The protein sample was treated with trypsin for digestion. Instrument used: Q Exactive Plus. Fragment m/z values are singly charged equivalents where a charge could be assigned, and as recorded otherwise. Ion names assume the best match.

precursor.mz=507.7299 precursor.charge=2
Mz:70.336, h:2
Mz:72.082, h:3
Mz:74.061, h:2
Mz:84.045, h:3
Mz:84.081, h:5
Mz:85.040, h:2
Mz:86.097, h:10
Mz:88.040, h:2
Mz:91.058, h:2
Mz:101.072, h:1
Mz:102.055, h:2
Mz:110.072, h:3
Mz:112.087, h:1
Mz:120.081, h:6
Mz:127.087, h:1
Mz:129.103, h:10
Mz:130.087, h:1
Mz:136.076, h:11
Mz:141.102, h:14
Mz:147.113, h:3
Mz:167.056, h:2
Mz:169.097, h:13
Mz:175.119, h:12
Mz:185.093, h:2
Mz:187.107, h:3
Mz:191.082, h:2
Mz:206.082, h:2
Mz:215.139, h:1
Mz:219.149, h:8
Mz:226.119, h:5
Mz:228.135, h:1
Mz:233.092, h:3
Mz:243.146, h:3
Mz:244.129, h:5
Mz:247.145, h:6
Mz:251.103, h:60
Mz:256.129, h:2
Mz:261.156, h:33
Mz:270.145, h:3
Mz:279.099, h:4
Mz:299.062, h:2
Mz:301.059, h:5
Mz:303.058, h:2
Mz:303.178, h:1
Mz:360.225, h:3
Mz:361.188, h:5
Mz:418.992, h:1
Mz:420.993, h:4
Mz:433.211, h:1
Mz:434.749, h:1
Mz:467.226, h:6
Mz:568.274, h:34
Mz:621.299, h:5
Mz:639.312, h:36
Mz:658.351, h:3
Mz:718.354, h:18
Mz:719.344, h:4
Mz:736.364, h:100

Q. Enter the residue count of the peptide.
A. Residues: 8.

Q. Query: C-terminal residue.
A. R = arginine.

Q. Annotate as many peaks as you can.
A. 175.12 y1 +R; 467.23 y3 +YE; 568.27 y4 +T; 639.31 y5 +A; 736.36 y6 +P; 279.10 b2 +DY; 621.30 y5-H2O; 718.35 y6-H2O; 719.34 y6-NH3; 88.04 a1; 251.10 a2; 141.10 int(PA-CO); 169.10 int(PA); 270.15 int(PAT); 433.21 int(YPAT); 74.06 imm T; 84.05 imm E-H2O; 102.06 imm E; 112.09 imm R-NH3; 136.08 imm Y

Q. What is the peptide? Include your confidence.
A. DYPATYER - high

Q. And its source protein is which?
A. nitrate reductase (quinone) (narG, A0A0M7FS74), residues 892 to 899; number of other genes with the same peptide: 6.

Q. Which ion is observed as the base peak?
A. The peak at m/z 736.364 belongs to y6, i.e. the last 6 residues (PATYER), charge 1+.

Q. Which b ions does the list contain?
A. b2.